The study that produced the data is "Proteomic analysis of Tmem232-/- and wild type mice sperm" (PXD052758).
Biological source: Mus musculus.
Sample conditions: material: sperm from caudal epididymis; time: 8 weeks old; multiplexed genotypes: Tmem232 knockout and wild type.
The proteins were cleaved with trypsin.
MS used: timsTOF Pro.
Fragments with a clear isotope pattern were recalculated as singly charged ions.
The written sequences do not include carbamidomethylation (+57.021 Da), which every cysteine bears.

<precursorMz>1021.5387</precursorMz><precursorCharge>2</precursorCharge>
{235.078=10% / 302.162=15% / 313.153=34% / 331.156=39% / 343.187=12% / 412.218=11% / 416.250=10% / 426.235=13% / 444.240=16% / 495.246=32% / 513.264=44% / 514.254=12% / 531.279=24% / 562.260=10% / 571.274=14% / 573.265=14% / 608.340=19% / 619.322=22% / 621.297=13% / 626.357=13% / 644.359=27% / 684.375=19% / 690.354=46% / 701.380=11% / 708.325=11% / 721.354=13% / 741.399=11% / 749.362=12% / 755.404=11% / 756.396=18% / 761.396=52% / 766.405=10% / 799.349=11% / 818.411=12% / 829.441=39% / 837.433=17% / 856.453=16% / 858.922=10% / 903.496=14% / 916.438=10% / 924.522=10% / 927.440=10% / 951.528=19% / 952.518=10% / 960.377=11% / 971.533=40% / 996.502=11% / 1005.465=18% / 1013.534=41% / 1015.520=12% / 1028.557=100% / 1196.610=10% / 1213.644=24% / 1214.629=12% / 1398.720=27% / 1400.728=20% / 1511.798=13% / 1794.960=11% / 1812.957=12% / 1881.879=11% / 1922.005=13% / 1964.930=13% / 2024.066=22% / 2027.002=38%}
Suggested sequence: TQTISLGQGQGPIAANMINK
Confidence in the match: 99%
PTMs: none; Monoisotopic mass: 2041.0626 Da; Intensity explained: 55%; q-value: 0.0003; Precursor neutral mass: 2041.063 Da
Peaks accounted for: 619.322 [y5+] | 690.354 [y6+] | 761.396 [y7+] | 971.533 [y9+] | 1028.557 [y10+] | 1213.644 [y12+] | 1398.720 [y14+] | 1511.798 [y15+] | 756.396 [y15++] | 856.453 [y17++] | 1812.957 [y18+] | 331.156 [b3+] | 444.240 [b4+] | 531.279 [b5+] | 644.359 [b6+] | 701.380 [b7+] | 829.441 [b8+] | 1196.610 [y12-NH3+] | 1794.960 [y18-H2O+] | 313.153 [b3-H2O+] | 426.235 [b4-H2O+] | 513.264 [b5-H2O+] | 514.254 [b5-NH3+] | 626.357 [b6-H2O+] | 996.502 [b10-H2O+] | 416.250 [a4+]